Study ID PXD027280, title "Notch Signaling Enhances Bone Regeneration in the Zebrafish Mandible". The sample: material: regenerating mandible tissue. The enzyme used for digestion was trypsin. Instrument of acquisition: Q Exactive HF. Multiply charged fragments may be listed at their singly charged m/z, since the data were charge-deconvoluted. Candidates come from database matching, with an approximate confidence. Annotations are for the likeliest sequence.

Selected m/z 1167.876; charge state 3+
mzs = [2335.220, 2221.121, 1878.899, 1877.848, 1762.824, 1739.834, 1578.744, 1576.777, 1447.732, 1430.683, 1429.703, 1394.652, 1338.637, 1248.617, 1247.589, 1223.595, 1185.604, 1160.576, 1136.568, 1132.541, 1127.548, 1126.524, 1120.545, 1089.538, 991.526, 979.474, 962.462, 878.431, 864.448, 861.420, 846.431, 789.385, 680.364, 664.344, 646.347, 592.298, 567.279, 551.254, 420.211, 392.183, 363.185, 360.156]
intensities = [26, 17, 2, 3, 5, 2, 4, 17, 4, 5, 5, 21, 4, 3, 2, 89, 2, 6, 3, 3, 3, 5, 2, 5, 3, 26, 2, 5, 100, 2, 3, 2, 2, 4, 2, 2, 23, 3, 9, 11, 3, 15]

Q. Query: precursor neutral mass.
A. A neutral mass of 3500.606 Da follows from (m/z − 1.00728) × 3.

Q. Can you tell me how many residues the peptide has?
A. 31 residues in total.

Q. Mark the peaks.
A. 363.185 [y3 +SEK]; 420.211 [y4 +G]; 567.279 [y5 +F]; 680.364 [y6 +I]; 864.448 [y8 +PS]; 979.474 [y9 +D]; 1126.524 [y10 +F]; 1223.595 [y11 +P]; 1394.652 [y13 +GN]; 392.183 [b3 +DLY]; 592.298 [b5 +LS]; 1089.538 [b9]; 1160.576 [b10 +A]; 1247.589 [b11 +S]; 1447.732 [b13 +SL]; 1576.777 [b14 +E]; 1762.824 [b15 +W]; 1877.848 [b16 +D]; 846.431 [y8-H2O]; 962.462 [y9-NH3]; 1429.703 [b13-H2O]; 1430.683 [b13-NH3]; 360.156 [internal-PFD]

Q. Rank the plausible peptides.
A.
1. DLYLSNVFHASSLEWDTEGNPFDPSIFGSEK - 99%

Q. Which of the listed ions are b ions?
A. b3, b5, b9, b10, b11, b13, b14, b15 and b16.

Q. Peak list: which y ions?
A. y3, y4, y5, y6, y8, y9, y10, y11 and y13.

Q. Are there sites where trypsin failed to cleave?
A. Count: 0.

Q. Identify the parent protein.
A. Serpin H1b isoform X1 (serpinh1b, A0AC58HA26), residues 332 to 362.